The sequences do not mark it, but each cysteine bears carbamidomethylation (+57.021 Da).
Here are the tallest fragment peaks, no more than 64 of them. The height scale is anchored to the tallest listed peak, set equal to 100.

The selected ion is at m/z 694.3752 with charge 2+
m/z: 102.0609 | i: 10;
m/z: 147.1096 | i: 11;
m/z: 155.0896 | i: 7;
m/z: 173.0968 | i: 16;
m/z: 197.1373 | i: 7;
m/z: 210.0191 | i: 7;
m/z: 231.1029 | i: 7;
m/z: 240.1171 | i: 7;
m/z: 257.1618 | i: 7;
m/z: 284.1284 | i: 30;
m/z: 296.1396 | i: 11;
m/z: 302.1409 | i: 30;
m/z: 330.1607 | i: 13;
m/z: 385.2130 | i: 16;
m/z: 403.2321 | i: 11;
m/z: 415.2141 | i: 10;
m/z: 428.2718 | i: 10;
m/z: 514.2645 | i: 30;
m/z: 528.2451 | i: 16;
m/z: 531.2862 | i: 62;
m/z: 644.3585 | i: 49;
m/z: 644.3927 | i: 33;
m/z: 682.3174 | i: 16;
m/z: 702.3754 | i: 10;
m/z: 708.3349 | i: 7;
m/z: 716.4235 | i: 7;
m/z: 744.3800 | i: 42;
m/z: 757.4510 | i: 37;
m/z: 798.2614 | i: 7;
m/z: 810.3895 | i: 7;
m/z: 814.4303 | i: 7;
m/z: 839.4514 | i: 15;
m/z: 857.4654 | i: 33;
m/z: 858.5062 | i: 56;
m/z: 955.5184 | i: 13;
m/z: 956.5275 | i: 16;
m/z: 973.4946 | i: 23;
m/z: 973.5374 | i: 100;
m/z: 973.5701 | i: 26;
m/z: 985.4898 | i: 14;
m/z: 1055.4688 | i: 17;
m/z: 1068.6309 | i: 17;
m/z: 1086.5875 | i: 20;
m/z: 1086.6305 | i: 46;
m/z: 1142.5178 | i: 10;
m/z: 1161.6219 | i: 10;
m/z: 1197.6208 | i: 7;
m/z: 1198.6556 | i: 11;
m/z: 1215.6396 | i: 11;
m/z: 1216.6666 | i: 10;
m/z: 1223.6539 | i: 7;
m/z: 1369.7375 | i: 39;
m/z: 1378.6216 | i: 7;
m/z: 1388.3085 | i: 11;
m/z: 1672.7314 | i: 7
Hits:
#1 ATELDTLIQQQK (prob. 0.99)
PTMs: none
Chemical formula: C59H102N16O22
Theoretical neutral mass: 1386.7355 Da
Mass error: +0.3 ppm
Explained intensity: 47%
Bonds covered: 8 of 11
Protein: Alpha actinin sarcomeric (D915_005898, A0A4E0R869)
Protein positions: 636-647
Taxon: Fasciola hepatica
Order not shown by the fragments: A1-T2, Q10-K12
Assigned peaks: y2-H2O (257.1618), b3-H2O (284.1284), y3 (403.2321), b4 (415.2141), y4-NH3 (514.2645), y4 (531.2862), b7 (744.3800), y6 (757.4510), b8-H2O (839.4514), b8 (857.4654), y7 (858.5062), y8-H2O (955.5184), y8 (973.5374), y9 (1086.6305), y10 (1215.6396)

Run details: Sample organism: Fasciola hepatica. Experimental condition: material: extracellular vesicles from excretory-secretory products; time: adult stage, 5 h culture; extract: gravity flow dialysis isolation. The enzyme used for digestion was trypsin.